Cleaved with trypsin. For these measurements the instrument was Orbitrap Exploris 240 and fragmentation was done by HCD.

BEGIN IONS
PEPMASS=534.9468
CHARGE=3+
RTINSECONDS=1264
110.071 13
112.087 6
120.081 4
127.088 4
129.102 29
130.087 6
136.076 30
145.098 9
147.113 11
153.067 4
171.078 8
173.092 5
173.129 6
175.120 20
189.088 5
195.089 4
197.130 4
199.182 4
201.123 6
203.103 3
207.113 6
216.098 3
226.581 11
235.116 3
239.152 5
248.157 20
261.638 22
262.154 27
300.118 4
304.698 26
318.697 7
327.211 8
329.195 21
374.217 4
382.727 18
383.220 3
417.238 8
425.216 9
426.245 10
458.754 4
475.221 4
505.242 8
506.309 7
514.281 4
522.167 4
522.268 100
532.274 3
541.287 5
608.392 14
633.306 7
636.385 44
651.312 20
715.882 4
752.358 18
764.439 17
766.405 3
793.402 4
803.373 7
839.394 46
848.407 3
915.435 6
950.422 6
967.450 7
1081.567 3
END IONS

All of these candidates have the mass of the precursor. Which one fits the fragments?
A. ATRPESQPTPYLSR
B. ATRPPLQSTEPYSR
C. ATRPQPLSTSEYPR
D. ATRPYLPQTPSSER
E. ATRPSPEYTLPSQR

Candidate B.

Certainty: confident, 99%
Identified fragments: y1 (175.120) | y2 (262.154) | y3 (425.216) | y4 (522.268) | y4^2 (261.638) | y5 (651.312) | y6 (752.358) | y7 (839.394) | y8 (967.450) | y12^2 (715.882) | y13^2 (766.405) | b2 (173.092) | b3 (329.195) | b4 (426.245) | b6 (636.385) | b6^2 (318.697) | b7 (764.439) | b7^2 (382.727) | b10 (1081.567) | b10^2 (541.287) | y4-NH3 (505.242) | y5-H2O (633.306) | y8-NH3 (950.422) | y8-H2O^2 (475.221) | b7-NH3^2 (374.217) | b8-H2O^2 (417.238) | b10-H2O^2 (532.274) | a2 (145.098) | a6 (608.392) | int(ST-H2O) (171.078) | int(ST) (189.088) | int(QS) (216.098) | immonium R-NH3 (112.087) | immonium Y (136.076)